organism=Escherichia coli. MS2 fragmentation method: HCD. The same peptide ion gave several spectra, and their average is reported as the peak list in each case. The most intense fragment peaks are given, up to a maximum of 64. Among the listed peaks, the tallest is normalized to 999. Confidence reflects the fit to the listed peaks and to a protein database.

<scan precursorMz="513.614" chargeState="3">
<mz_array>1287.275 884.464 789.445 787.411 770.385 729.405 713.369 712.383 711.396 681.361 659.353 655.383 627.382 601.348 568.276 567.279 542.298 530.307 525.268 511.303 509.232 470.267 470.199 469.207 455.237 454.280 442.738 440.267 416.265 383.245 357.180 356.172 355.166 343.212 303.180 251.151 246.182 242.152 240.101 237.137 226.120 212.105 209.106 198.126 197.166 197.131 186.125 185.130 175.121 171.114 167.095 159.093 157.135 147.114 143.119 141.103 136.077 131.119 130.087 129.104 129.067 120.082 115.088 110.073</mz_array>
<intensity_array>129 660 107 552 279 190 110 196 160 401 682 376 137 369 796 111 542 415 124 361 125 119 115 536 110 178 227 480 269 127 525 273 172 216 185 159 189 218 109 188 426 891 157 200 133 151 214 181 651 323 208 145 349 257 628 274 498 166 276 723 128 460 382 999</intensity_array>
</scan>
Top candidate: [Carbamidomethyl]-KLNEIPQENIQR [0.65]; KLNE[Carbamidomethyl]IPQENIQR [0.20]; K[Carbamidomethyl]LNEIPQENIQR [0.10]
From protein: Bifunctional (p)ppGpp synthase/hydrolase SpoT (spoT, P0AG24); Protein positions: 499-510
Ion assignments (best match): [(141.103, "b2-H2O^2"), (175.121, "y1"), (186.125, "b1"), (198.126, "b3-H2O^2"), (303.180, "y2"), (355.166, "internal PQE"), (357.180, "internal LNE"), (416.265, "y3"), (442.738, "y7^2"), (469.207, "internal PQEN"), (470.267, "internal LNEI"), (525.268, "b4-NH3"), (530.307, "y4"), (542.298, "b4"), (627.382, "a5"), (655.383, "b5"), (659.353, "y5"), (770.385, "y6-NH3"), (787.411, "y6"), (884.464, "y7")]